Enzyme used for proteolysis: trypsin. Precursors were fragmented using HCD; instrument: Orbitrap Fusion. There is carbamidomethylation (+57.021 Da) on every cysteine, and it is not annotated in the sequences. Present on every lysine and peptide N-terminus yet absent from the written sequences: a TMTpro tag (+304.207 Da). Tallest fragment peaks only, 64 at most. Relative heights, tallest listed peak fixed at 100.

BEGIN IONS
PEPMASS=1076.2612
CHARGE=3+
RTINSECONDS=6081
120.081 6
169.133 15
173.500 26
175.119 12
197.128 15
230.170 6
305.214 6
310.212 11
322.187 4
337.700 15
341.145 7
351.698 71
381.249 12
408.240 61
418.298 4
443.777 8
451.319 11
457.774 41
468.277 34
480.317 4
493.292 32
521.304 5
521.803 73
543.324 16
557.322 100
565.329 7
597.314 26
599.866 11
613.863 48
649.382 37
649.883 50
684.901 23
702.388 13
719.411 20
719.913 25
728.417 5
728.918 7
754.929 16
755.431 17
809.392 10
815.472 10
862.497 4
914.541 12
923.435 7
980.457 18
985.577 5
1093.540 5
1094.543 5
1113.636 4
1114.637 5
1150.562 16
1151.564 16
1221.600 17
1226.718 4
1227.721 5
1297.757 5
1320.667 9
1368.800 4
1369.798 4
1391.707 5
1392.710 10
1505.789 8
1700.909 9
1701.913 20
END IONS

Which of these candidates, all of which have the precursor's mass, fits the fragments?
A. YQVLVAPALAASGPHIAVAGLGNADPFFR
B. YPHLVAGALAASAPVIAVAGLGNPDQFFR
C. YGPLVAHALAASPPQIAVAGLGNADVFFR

B, peptide YPHLVAGALAASAPVIAVAGLGNPDQFFR. The matched b and y ions number 5 for A, 32 for B and 13 for C.

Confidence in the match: 99%
Peak assignments:
* 120.081 = immonium F
* 169.133 = internal PV-CO
* 175.119 = y1
* 197.128 = internal PV
* 305.214 = whole tag
* 310.212 = internal PVI
* 322.187 = y2
* 341.145 = internal PDQ
* 351.698 = b3++
* 381.249 = internal APVI
* 408.240 = b4++
* 457.774 = b5++
* 468.277 = b1
* 480.317 = internal PVIAV
* 493.292 = b6++
* 521.803 = b7++
* 557.322 = b8++
* 565.329 = b2
* 597.314 = y4
* 613.863 = b9++
* 649.382 = b10++
* 649.883 = b10++ M+1
* 684.901 = b11++
* 702.388 = b3
* 719.411 = b12-H2O++
* 719.913 = b12-H2O++ M+1
* 728.417 = b12++
* 728.918 = b12++ M+1
* 754.929 = b13-H2O++
* 755.431 = b13-H2O++ M+1
* 809.392 = y6
* 815.472 = b4
* 914.541 = b5
* 923.435 = y7
* 980.457 = y8
* 985.577 = b6
* 1093.540 = y9
* 1094.543 = y9 M+1
* 1113.636 = b8
* 1114.637 = b8 M+1
* 1150.562 = y10
* 1151.564 = y10 M+1
* 1221.600 = y11
* 1226.718 = b9
* 1227.721 = b9 M+1
* 1297.757 = b10
* 1320.667 = y12
* 1368.800 = b11
* 1369.798 = b11 M+1
* 1391.707 = y13
* 1700.909 = y16